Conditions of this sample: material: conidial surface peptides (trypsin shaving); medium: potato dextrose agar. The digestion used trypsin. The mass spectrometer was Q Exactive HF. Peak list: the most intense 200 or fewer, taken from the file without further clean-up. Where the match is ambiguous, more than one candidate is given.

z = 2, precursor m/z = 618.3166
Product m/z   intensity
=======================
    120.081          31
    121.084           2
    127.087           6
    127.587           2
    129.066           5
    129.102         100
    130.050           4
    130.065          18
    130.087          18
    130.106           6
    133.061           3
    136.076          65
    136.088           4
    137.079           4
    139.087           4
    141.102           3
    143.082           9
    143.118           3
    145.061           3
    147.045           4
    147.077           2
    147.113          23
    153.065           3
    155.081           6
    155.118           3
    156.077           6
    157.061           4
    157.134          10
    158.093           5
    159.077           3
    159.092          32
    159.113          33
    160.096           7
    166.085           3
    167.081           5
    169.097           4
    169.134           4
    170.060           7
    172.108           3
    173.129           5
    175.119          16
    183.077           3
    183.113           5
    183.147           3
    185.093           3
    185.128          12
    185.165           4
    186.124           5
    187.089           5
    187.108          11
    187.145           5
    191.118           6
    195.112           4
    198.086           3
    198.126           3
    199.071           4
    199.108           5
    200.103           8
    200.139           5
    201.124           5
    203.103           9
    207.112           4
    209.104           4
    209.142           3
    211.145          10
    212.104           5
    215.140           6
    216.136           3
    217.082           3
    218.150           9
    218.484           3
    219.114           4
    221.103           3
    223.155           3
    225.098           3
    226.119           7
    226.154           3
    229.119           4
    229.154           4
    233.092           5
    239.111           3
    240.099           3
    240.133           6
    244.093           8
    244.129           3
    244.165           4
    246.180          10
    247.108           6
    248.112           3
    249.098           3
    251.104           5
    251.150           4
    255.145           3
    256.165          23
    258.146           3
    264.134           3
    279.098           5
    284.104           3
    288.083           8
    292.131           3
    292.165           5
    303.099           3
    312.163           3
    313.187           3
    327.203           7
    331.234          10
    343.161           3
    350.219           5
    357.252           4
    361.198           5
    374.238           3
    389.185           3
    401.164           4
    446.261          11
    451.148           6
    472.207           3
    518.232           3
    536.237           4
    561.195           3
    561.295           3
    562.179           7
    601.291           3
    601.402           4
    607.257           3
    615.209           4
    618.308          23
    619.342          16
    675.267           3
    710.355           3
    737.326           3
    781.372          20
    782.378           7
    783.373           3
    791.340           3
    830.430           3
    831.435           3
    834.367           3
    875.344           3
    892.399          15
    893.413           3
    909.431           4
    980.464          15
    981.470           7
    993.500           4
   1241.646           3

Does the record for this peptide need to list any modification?
No modifications to list.

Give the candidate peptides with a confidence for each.
1. AAIAQYGDDLAK, high

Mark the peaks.
129.10	y1-H2O
130.09	y1-NH3
136.08	Y immonium
137.08	Y immonium isotope
143.08	b2
147.11	y1
200.14	y2-H2O
201.12	y2-NH3
218.15	y2
256.17	b3
288.08	internal-GDD
313.19	internal-IAQ
327.20	b4
331.23	y3
401.16	internal-GDDL
446.26	y4
451.15	internal-YGDD
781.37	y7
782.38	y7 isotope
892.40	y8-NH3
909.43	y8
980.46	y9
981.47	y9 isotope

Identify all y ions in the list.
y1, y2, y3, y4, y7, y8 and y9.

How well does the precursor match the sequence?
Against the calculated m/z of 618.3170, the error is -0.6 ppm.

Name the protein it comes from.
Probable glucan endo-1,3-beta-glucosidase eglC (eglC, Q4WG16, Aspergillus fumigatus), residues 107 to 118.